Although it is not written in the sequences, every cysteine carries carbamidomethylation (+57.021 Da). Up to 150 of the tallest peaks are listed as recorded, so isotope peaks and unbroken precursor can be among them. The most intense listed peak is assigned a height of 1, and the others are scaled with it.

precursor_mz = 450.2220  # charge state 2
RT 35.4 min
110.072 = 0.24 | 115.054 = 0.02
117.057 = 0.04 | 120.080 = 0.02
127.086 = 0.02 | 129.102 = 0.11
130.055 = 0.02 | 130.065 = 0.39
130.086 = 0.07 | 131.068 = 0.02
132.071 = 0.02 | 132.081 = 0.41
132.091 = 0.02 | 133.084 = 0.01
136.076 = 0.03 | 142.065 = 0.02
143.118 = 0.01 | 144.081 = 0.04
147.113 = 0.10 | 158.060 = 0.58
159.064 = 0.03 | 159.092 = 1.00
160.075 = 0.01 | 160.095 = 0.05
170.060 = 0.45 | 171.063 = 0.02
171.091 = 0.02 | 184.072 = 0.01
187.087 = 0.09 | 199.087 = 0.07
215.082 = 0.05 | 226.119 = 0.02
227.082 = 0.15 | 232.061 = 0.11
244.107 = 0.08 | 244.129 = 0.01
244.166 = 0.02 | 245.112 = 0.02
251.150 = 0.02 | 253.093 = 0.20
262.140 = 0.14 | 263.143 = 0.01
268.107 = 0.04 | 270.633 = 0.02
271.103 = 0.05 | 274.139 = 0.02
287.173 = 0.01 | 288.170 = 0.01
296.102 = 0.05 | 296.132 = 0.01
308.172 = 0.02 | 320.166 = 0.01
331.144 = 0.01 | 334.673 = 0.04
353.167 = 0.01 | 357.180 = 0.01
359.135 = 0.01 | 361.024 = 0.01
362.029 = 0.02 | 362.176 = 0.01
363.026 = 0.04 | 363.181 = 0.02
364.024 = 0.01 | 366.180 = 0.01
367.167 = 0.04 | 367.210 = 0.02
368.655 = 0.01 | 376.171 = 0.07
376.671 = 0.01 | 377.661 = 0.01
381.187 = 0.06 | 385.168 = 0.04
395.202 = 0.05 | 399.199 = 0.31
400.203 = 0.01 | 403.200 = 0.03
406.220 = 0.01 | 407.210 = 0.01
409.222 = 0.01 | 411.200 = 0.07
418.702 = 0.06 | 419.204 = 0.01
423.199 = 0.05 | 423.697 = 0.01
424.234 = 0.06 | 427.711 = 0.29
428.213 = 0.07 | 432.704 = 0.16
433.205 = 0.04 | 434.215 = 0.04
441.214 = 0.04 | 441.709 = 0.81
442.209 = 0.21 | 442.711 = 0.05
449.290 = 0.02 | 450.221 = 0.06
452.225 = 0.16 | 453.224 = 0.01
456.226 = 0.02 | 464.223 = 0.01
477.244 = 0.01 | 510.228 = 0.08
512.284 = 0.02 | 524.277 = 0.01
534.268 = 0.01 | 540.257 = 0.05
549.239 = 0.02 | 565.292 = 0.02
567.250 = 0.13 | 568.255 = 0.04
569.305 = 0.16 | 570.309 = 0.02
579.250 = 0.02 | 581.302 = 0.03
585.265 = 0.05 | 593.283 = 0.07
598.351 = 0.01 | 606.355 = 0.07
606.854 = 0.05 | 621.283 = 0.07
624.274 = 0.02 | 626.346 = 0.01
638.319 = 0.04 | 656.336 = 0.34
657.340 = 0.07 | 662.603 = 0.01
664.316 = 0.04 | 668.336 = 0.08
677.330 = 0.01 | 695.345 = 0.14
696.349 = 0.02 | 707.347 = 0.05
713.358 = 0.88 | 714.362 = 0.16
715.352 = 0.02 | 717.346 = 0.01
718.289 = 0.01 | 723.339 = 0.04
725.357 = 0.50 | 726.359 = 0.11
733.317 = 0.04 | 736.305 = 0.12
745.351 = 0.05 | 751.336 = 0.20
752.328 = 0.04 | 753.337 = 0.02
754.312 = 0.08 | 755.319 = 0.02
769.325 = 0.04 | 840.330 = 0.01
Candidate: WGSGLHDK, 99%
Chemical formula: C40H58N12O12 | Share of listed intensity explained: 46% | Cleavages seen: 7 of 7 | From protein: Serine/threonine-protein kinase VRK1 (VRK1, Q99986) | Protein's organism: Homo sapiens | Measured neutral mass: 898.429 Da | Order not fixed by the main ion series: none
Assignments:
110.072 → imm. H
129.102 → y1-18
130.086 → y1-17
147.113 → y1
159.092 → imm. W
160.095 → imm. W+i
244.107 → b2
244.129 → y2-18
245.112 → b2+i
251.150 → internal LH
253.093 → internal HD
262.140 → y2
263.143 → y2+i
308.172 → internal GLH
357.180 → y7^2
366.180 → internal LHD
381.187 → y3-18
395.202 → internal SGLH
399.199 → y3
400.203 → y3+i
423.199 → internal GLHD
441.214 → p-18^2
441.709 → p-17^2
442.209 → p-17^2+i
442.711 → p-17^2+2i
450.221 → p^2
512.284 → y4
569.305 → y5
570.309 → y5+i
638.319 → y6-18
656.336 → y6
657.340 → y6+i
695.345 → y7-18
696.349 → y7-18+i
713.358 → y7
714.362 → y7+i

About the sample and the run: The analysed material came from Homo sapiens. The method of fragmentation was HCD.